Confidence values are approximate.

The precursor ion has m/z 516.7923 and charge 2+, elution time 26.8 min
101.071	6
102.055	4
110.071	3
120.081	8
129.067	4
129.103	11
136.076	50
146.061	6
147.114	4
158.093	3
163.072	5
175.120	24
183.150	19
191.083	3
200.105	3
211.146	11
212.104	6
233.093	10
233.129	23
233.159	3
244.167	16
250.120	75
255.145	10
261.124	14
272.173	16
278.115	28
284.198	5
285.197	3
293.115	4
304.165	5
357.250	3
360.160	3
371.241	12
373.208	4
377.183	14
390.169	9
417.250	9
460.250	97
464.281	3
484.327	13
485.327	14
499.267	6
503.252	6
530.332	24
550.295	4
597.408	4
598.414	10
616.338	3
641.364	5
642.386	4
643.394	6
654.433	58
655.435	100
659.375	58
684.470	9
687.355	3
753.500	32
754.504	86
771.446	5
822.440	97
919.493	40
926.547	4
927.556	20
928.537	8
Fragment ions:
Imm-E 102.06
Imm-Y 136.08
y1-NH3 158.09
y1 175.12
a2 183.15
b2 211.15
y2 304.17
int. PYE 390.17
y3 417.25
y7 2+ 460.25
b4 503.25
y4 530.33
b5 616.34
y5-H2O 641.36
y5 659.38
y6 822.44
y7 919.49
ID: LPYELLER
Certainty: secure
Also possible: none
Mods: none; Formula: C48H77N11O14; Mass error: +4.7 ppm; Matched intensity: 40%; Bonds covered: 7 of 7; Measured neutral mass: 1031.570 Da; Residues whose order the peaks leave open: none
Another precursor seems to contribute: NYVGLLVPR (2+), giving y2 272.17, b2 278.12, y3 371.24, b3 377.18, y4 484.33, y5 597.41, y6 654.43, y7 753.50

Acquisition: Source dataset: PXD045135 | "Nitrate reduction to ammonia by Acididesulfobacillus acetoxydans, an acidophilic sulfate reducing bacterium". Derived from Acididesulfobacillus acetoxydans. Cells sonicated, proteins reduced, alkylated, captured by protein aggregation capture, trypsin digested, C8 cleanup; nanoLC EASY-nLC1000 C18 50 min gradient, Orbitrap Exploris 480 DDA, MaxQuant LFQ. Recorded for this sample: strain: DSM 29876; material: cells; medium: anoxic basal medium with glycerol and yeast extract; time: mid-exponential phase; treatment: nitrate as electron acceptor (20 mM nitrate). Protein digestion was performed with trypsin. For these measurements the instrument was Orbitrap Exploris 480 and fragmentation was done by HCD.